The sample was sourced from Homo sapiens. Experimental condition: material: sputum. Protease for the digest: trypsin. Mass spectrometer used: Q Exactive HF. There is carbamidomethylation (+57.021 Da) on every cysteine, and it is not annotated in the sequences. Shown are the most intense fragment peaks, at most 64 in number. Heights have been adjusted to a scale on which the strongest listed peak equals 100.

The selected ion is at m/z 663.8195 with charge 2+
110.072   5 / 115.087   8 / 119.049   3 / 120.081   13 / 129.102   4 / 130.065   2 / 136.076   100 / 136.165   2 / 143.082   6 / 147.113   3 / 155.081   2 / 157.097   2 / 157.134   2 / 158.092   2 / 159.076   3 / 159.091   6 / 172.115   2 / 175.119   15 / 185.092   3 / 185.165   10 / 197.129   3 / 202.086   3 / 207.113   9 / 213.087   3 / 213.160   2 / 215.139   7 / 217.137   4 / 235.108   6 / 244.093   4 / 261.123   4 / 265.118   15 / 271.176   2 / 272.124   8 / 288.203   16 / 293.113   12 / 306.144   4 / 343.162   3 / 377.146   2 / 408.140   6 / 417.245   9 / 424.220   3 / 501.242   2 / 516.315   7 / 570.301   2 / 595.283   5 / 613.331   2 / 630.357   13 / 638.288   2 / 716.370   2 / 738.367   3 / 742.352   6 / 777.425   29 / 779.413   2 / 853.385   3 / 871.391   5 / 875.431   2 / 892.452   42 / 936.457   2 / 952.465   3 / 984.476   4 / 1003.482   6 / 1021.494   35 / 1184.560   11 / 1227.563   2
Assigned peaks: 175.119 y_1; 288.203 y_2; 417.245 y_3; 516.315 y_4; 630.357 y_5; 777.425 y_6; 892.452 y_7; 1021.494 y_8; 1184.560 y_9; 143.082 b_2; 306.144 b_3; 158.092 y_1-NH3; 271.176 y_2-NH3; 613.331 y_5-NH3; 875.431 y_7-NH3; 1003.482 y_8-H2O; 115.087 a_2; 207.113 int(AY-CO); 235.108 int(AY); 265.118 int(YE-CO); 293.113 int(YE); 343.162 int(NVQ(deam)); 377.146 int(DFN); 408.140 int(YED); 120.081 Imm-F; 136.076 Imm-Y
Peptide: AAYEDFNVQ(deam)LR
Estimated probability: 99%
PTMs: deamidation on Q9
Precursor error: -0.6 ppm
Bonds covered: 9 of 10
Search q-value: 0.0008
Protein's organism: Homo sapiens
Measured neutral mass: 1325.624 Da